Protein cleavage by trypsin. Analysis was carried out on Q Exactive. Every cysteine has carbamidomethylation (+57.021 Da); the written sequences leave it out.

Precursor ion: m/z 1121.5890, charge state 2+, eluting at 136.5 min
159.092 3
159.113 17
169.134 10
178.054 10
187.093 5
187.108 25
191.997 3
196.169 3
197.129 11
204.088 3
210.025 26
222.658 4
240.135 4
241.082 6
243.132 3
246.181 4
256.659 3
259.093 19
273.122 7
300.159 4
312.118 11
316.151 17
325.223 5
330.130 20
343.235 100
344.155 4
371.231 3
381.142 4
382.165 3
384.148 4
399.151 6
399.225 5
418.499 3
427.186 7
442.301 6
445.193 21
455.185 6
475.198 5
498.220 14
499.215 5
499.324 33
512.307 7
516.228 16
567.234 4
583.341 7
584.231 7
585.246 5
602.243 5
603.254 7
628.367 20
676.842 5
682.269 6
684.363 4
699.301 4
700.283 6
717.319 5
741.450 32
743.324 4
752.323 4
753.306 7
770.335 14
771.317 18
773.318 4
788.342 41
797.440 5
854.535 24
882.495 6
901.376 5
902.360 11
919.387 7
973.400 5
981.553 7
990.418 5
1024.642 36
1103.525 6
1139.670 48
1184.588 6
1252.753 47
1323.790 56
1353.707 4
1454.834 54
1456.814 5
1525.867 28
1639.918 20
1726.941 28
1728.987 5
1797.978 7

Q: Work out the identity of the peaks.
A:
246.181	y2
343.235	y3
442.301	y4
499.324	y5
628.367	y6
741.450	y7
854.535	y8
1024.642	y10
1139.670	y11
1252.753	y12
1323.790	y13
1454.834	y14
1525.867	y15
1639.918	y16
1726.941	y17
1797.978	y18
187.108	b2
316.151	b3
445.193	b4
516.228	b5
788.342	b8
919.387	b9
990.418	b10
325.223	y3-H2O
427.186	b4-H2O
498.220	b5-H2O
699.301	b7-H2O
700.283	b7-NH3
770.335	b8-H2O
771.317	b8-NH3
901.376	b9-H2O
902.360	b9-NH3
973.400	b10-NH3
159.113	a2
169.134	int. VP-CO
197.129	int. VP
241.082	int. EE-H2O
243.132	int. LE
259.093	int. EE
273.122	int. ASN
312.118	int. EEA-H2O
330.130	int. EEA
344.155	int. ASNA
399.225	int. LDGI

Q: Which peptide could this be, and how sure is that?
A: SVEEASNAMALDGIILEGVPVK (confidence 99%)

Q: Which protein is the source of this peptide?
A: Splicing factor U2af large subunit B (U2AF65B, Q8L716), residues 311 to 332; number of other genes with the same peptide: 3.